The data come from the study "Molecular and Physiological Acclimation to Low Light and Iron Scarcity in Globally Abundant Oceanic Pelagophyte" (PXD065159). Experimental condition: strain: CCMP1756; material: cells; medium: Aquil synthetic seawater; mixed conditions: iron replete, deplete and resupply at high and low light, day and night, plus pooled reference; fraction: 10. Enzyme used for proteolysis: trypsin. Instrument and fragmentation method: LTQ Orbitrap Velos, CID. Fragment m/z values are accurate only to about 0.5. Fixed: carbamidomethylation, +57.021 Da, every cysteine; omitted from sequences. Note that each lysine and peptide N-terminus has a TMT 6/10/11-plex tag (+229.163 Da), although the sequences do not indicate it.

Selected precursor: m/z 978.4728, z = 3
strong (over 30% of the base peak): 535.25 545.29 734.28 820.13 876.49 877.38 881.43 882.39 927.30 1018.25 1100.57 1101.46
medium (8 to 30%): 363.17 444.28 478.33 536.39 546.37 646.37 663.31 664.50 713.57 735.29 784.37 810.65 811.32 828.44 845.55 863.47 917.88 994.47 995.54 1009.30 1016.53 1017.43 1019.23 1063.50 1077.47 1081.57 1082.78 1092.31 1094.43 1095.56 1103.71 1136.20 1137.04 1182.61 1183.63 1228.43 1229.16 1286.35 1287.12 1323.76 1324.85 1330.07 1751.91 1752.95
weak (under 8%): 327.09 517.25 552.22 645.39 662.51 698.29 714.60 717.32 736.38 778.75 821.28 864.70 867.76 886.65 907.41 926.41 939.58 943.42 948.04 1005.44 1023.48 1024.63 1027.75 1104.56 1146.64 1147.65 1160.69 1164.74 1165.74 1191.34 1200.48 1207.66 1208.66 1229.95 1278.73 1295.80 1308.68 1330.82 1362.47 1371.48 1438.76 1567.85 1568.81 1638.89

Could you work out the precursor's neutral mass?
2932.397 Da = 3 × (m/z − 1.00728).

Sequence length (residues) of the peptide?
26 residues in total.

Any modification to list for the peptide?
No.

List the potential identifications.
TLTPADGMSGYDEALTSLFAQGDSTR [99%]

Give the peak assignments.
363.17 y3; 478.33 y4; 535.25 y5; 663.31 y6; 734.28 y7; 881.43 y8; 994.47 y9; 1081.57 y10; 1182.61 y11; 1295.80 y12; 1146.64 y22 2+; 444.28 b2; 545.29 b3; 713.57 b5; 828.44 b6; 1016.53 b8; 1103.71 b9; 1160.69 b10; 1323.76 b11; 1438.76 b12; 1567.85 b13; 784.37 b13 2+; 1638.89 b14; 820.13 b14 2+; 1751.91 b15; 876.49 b15 2+; 927.30 b16 2+; 1100.57 b19 2+; 1136.20 b20 2+; 1286.35 b23 2+; 1330.07 b24 2+; 517.25 y5-H2O; 645.39 y6-H2O; 646.37 y6-NH3; 717.32 y7-NH3; 863.47 y8-H2O; 1063.50 y10-H2O; 917.88 b16-H2O 2+; 1018.25 b18-H2O 2+; 536.39 y5 iso1; 546.37 b3 iso1; 664.50 y6 iso1; 714.60 b5 iso1; 735.29 y7 iso1; 882.39 y8 iso1; 995.54 y9 iso1; 1017.43 b8 iso1; 1104.56 b9 iso1; 1183.63 y11 iso1; 1324.85 b11 iso1; 1568.81 b13 iso1; 1752.95 b15 iso1